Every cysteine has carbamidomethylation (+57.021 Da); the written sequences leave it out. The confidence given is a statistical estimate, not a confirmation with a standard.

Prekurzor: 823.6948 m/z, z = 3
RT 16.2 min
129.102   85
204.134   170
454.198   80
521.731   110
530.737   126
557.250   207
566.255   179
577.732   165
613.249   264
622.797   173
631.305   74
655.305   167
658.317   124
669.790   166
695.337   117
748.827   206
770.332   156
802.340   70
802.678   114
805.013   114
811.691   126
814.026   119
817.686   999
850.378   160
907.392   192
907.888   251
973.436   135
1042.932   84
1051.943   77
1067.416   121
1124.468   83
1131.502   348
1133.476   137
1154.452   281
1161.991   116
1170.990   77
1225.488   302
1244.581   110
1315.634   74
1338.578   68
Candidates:
  RTSPANSSGDSAIASCHDGGSSYGK | 0.99
Calculated monoisotopic mass: 2468.0622 Da
Explained intensity: 88%
Cleavages seen: 12 of 24
Measured neutral mass: 2468.063 Da
Assignments:
mz,ion
129.102,y(1)-H2O
204.134,y(2)
454.198,y(9)(2+)
521.731,b(11)-H2O(2+)
530.737,b(11)(2+)
557.250,b(12)-H2O(2+)
566.255,b(12)(2+)
577.732,y(11)(2+)
613.249,y(12)(2+)
622.797,b(13)(2+)
655.305,y(7)
658.317,b(14)(2+)
669.790,y(13)(2+)
748.827,y(15)(2+)
770.332,y(8)
817.686,precursor-H2O(3+)
850.378,b(17)(2+)
907.392,y(9)
907.888,b(18)(2+)
973.436,b(10)
1042.932,b(22)-H2O(2+)
1051.943,b(22)(2+)
1067.416,y(10)
1124.468,b(23)-H2O(2+)
1131.502,b(12)
1133.476,b(23)(2+)
1154.452,y(11)
1161.991,b(24)(2+)
1225.488,y(12)
1244.581,b(13)
1315.634,b(14)
1338.578,y(13)

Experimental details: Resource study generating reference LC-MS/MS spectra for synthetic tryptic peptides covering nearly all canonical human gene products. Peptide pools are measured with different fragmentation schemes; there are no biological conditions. Sample details: run type: standard. Fragmented using HCD. Material: synthetic peptides.